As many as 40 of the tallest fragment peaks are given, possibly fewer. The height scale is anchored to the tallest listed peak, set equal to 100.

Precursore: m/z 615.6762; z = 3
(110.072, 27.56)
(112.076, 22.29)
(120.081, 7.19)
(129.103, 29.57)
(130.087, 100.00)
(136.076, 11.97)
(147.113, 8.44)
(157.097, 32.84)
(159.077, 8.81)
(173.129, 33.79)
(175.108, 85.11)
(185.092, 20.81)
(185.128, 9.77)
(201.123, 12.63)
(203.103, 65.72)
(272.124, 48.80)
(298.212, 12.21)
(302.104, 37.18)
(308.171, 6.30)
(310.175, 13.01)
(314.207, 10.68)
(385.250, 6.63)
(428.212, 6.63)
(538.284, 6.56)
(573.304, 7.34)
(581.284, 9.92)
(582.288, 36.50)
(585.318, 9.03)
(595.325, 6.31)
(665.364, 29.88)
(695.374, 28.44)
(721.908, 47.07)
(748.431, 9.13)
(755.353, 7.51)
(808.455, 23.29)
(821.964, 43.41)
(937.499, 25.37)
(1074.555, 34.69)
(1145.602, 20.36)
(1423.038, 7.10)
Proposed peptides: {"TTSILALAHELLGTNYK": 0.99}
Modifications: none; Share of listed intensity explained: 82%; Bonds covered: 11 of 16; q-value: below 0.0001; Protein's organism: Arabidopsis thaliana; Observed mass: 1844.007 Da; Order taken from the database: S3-I4, A6-L7, G13-N15
Fragment annotation: 147.113 (y1), 310.175 (y2), 582.288 (y5), 695.374 (y6), 808.455 (y7), 937.499 (y8), 1074.555 (y9), 1145.602 (y10), 573.304 (y10++), 665.364 (y12++), 721.908 (y13++), 821.964 (y15++), 203.103 (b2), 129.103 (y1-H2O), 130.087 (y1-NH3), 185.092 (b2-H2O), 272.124 (b3-H2O), 175.108 (a2), 159.077 (int. GT), 173.129 (int. SI-CO), 185.128 (int. LA), 201.123 (int. SI), 298.212 (int. ILA), 314.207 (int. SIL), 110.072 (H immonium), 136.076 (Y immonium)

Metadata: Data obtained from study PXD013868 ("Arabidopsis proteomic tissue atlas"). Biological source: Arabidopsis thaliana. Proteolysis was carried out with trypsin. The instrument in this experiment was Q Exactive HF; ions were fragmented by HCD.